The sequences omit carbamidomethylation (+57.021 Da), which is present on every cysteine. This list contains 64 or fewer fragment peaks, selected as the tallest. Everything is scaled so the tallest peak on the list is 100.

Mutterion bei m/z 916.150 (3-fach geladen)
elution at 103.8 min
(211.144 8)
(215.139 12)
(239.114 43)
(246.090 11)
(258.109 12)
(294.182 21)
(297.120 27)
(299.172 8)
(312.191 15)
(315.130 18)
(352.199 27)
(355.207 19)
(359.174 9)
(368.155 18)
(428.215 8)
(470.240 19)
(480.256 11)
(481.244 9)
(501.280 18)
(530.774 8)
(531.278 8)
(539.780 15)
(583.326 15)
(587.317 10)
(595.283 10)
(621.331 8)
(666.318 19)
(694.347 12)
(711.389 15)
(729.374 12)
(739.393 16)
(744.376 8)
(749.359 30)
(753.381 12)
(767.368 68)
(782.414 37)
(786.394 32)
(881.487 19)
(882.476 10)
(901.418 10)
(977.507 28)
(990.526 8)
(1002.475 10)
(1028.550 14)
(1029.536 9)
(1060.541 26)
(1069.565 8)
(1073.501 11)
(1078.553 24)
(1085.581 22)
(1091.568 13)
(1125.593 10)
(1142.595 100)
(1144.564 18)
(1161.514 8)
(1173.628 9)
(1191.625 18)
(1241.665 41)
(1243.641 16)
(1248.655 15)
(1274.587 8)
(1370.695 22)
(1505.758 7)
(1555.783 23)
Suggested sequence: THLQDATPLTLGQEVGGFVAQLDHAK
Conf.: 90%
Other contenders: nothing close
Monoisotopic mass: 2745.4086 Da
Explained intensity: 76%
Bond coverage: 21 of 25
Protein's organism: Myxococcus xanthus
Measured neutral mass: 2745.428 Da
Order taken from the database: T1-H2, P8-L9, H24-K26
Fragment ions:
internal-PL 211.144
internal-LT 215.139
b2 239.114
internal-QE 258.109
internal-TPL-H2O 294.182
internal-LGQ 299.172
internal-TPL 312.191
internal-QDA 315.130
b3 352.199
y3 355.207
internal-LQDA 428.215
y4 470.240
b4 480.256
b10-H2O++ 530.774
b10-H2O++ iso1 531.278
b10++ 539.780
y5 583.326
b11-H2O++ 587.317
b5 595.283
y12++ 621.331
b6 666.318
y6-NH3 694.347
y6 711.389
b14-H2O++ 744.376
b7-H2O 749.359
b14++ 753.381
b7 767.368
y7 782.414
y8 881.487
b9 977.507
y19++ 990.526
y9 1028.550
b10-H2O 1060.541
b10 1078.553
y10 1085.581
y22-NH3++ 1125.593
y11 1142.595
b11-H2O 1173.628
b11 1191.625
y12 1241.665
b12 1248.655
y13 1370.695
b14 1505.758
y15 1555.783

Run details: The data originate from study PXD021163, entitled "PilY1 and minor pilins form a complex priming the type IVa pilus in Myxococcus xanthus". Organism: Myxococcus xanthus DK 1622. Sample details: strain: DK1622 derivative. Proteolysis was carried out with trypsin. Data were collected on Q Exactive.